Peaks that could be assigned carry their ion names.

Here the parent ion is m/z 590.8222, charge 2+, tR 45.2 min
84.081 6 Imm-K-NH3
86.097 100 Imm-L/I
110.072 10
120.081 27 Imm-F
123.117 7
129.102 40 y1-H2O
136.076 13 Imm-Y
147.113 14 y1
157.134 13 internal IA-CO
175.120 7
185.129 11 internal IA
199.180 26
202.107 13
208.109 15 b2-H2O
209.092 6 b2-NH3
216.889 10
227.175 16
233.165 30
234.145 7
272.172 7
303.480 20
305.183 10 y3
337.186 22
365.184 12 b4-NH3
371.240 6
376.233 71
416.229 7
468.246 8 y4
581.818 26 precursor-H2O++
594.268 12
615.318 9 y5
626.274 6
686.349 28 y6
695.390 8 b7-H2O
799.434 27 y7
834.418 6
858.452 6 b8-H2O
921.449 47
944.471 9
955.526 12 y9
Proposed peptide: QPGVIAFYSAK (prob. 99%)
Modifications: none
Formula: C56H85N13O15
Mass error: +0.9 ppm
Matched intensity: 54%
Neutral mass: 1179.630 Da
Order not fixed by the main ion series: Q1-P2, G3-V4, S9-A10

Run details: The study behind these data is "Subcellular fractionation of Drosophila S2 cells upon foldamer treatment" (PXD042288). Organism of origin: Drosophila melanogaster. Cells were separated with a subcellular protein fractionation kit with an adapted MNase step, then digested by iST with SP3. Peptides were run on nanoLC C18 with a 50-min gradient and DDA on a Q Exactive HF or Orbitrap Exploris 480. Recorded for this sample: material: cultured cells; medium: Schneider's Drosophila medium; time: 48 h. Proteolytic enzyme: trypsin. Acquisition details: instrument Q Exactive HF, fragmentation HCD.